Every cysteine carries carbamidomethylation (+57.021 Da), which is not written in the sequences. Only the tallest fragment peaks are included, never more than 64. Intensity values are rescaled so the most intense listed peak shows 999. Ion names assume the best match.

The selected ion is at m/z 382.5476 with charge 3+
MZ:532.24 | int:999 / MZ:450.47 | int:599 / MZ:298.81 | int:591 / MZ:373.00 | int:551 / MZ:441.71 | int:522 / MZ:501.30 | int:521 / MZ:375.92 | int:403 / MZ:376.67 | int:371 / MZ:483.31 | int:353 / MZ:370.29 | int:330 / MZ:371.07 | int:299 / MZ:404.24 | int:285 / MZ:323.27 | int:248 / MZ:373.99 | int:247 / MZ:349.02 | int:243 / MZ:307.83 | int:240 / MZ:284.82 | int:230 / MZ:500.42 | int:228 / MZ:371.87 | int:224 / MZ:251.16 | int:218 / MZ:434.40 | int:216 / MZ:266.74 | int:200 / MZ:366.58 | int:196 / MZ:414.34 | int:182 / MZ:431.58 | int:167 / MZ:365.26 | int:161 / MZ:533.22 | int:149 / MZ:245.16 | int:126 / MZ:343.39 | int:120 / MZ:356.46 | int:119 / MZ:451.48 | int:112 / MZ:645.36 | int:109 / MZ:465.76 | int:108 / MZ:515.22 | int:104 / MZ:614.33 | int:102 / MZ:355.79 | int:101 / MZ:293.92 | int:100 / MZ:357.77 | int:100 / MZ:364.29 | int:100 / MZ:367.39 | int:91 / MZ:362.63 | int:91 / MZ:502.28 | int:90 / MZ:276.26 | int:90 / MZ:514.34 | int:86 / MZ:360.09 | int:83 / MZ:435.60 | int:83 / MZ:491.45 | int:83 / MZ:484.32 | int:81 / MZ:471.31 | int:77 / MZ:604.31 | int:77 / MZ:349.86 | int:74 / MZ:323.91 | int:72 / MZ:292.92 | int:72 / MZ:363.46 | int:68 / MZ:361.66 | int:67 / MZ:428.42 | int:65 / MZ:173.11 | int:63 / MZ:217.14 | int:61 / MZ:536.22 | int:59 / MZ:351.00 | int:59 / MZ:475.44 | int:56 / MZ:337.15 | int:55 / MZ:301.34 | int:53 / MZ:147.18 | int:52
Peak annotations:
| m/z | ion |
|---|---|
| 147.18 | y1 |
| 276.26 | y2 |
| 404.24 | y3 |
| 532.24 | y4 |
| 645.36 | y5 |
| 323.27 | y5(2+) |
| 301.34 | b3 |
| 414.34 | b4 |
| 501.30 | b5 |
| 251.16 | b5(2+) |
| 614.33 | b6 |
| 307.83 | b6(2+) |
| 500.42 | b9(2+) |
| 298.81 | b6-H2O(2+) |
| 376.67 | prec-H2O(3+) |
| 502.28 | b5 isotope |
| 533.22 | y4 isotope |
Proposed peptides: {"RGSLSIQQEK": "99%"}
Modified residues: none
Formula: C47H84N16O17
Calculated mass: 1144.6200 Da
Precursor error: +0.8 ppm
Backbone bonds with an ion: 7 of 9
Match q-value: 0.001
Measured neutral mass: 1144.621 Da
Order not fixed by the main ion series: R1-S3

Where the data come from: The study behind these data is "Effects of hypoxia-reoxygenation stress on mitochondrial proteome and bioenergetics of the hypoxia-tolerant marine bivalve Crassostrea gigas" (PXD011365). The sample is from Magallana gigas. Recorded for this sample: material: gill mitochondria; extract: phosphoprotein-enriched mitochondrial proteins. The enzyme used for digestion was trypsin. Fragments were measured at unit resolution, so match them within 0.5 m/z.